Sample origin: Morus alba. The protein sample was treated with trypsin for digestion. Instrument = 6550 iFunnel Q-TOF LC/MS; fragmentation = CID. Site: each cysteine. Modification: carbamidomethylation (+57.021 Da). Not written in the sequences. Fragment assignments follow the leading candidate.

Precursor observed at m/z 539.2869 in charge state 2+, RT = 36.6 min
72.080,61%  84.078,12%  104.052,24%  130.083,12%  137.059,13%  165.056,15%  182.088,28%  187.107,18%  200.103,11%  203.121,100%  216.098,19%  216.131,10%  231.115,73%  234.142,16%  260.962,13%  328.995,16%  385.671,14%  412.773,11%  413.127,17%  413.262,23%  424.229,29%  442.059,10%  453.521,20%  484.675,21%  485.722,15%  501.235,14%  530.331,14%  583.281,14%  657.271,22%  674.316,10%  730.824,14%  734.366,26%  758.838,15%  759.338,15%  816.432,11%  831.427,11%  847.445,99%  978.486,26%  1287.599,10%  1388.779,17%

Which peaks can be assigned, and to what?
immonium V = 72.080, immonium M = 104.052, a2 = 203.121, internal SQ = 216.098, y2-18 = 216.131, b2 = 231.115, y2 = 234.142, y8^2 = 424.229, b6 = 674.316, y7 = 734.366, y8 = 847.445, y9 = 978.486

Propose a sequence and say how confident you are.
VMLDSQGLSK
Confidence: secure, 99%

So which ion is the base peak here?
The ion a2 accounts for m/z 203.121: the first 2 residues (VM), charge 1+, minus CO.

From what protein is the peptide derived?
Polyadenylate-binding protein (L484_002728, W9QI86, Morus notabilis), residues 337 to 346.